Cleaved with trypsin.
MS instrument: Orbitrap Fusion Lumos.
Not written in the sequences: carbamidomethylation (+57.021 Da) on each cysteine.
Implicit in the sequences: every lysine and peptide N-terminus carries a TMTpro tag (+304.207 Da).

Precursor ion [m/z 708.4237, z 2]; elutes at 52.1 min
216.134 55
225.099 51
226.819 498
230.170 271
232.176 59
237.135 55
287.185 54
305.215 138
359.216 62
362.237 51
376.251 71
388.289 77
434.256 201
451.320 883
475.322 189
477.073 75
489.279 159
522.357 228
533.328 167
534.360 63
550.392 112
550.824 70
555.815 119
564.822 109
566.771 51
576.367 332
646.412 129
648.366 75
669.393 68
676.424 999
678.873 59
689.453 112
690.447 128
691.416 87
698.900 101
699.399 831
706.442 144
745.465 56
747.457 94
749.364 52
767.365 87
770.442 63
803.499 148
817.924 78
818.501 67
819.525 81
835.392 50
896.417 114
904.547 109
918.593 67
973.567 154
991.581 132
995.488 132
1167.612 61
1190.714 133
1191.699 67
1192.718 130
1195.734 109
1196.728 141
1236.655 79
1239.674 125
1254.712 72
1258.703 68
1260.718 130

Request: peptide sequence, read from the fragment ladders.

From precursor m/z 708.4237 and charge 2+, the neutral mass comes to 1414.833 Da.

Start at 19.018 (water plus a proton) and follow the y series from the C-terminus:
y1 451.320: +432.302 = K(+304.21)
y3 669.393: +218.073 = a gap that fits A + M(+15.99), or M + S (order open)
y4 770.442: +101.049 = T
Difference between MH+ and the last y ion: 645.40 = a gap, not read here

b series, read from the N-terminus, beginning at a proton (1.007):
b1 434.256: +433.249 = E with the terminal +304.21
b2 533.328: +99.072 = V
b3 646.412: +113.084 = L/I
b4 747.457: +101.045 = T
b5 818.501: +71.044 = A
Subtracting water and the last b ion from MH+: 579.33 = a gap that fits K(+304.21) + M(+15.99) (order open)

Across the two ladders, b 818.501 to the complement of y 451.320: 147.03 = M(+15.99)

The peptide assignment is EVLTAM[Oxidation]K, for which the calculated mass is 1414.835 Da. The ladders do not distinguish L from I.

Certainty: firm, 99%
Annotation: 305.215 intact tag, 434.256 b1, 451.320 y1, 533.328 b2, 534.360 y2-CH4SO, 646.412 b3, 669.393 y3, 676.424 prec-CH4SO^2+, 706.442 y4-CH4SO, 747.457 b4, 770.442 y4, 818.501 b5, 819.525 y5-CH4SO, 918.593 y6-CH4SO